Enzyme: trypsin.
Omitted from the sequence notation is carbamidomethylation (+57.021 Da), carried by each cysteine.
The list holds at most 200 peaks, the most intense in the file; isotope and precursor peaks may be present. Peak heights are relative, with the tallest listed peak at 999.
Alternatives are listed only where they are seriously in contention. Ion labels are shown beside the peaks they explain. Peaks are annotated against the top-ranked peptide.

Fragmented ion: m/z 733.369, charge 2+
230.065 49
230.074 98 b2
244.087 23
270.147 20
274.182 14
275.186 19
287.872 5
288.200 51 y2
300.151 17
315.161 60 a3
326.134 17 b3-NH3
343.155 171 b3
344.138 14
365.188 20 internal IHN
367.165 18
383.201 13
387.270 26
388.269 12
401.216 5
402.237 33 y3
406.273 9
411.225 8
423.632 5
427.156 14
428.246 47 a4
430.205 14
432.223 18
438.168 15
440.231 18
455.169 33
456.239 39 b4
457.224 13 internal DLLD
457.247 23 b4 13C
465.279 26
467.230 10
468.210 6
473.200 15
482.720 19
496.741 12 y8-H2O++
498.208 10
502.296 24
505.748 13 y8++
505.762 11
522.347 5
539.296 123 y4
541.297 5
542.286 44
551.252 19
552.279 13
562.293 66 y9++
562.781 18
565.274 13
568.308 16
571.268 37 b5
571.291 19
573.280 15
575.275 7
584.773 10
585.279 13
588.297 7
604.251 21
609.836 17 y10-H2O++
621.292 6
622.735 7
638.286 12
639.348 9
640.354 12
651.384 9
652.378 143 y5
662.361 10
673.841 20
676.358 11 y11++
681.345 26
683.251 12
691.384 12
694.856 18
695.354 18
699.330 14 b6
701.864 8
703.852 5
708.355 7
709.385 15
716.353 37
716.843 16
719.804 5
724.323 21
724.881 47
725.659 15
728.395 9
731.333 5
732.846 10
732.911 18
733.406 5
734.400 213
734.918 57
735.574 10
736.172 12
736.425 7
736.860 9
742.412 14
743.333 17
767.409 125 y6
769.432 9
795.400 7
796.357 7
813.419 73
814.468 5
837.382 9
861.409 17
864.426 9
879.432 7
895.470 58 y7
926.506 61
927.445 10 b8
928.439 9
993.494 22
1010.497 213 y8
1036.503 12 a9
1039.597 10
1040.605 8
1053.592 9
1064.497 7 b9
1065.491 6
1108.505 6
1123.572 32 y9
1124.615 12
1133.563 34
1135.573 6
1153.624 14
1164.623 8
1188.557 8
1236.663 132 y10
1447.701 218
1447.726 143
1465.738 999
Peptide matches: {"NDLLDQDIHNLR": "confident"}
Elemental formula: C61H100N20O22; Calculated mass: 1464.7321 Da; Intensity explained: 34%; Backbone bonds with an ion: 10 of 11; Termini: one end was not made by the enzyme; Order taken from the database: L11-R12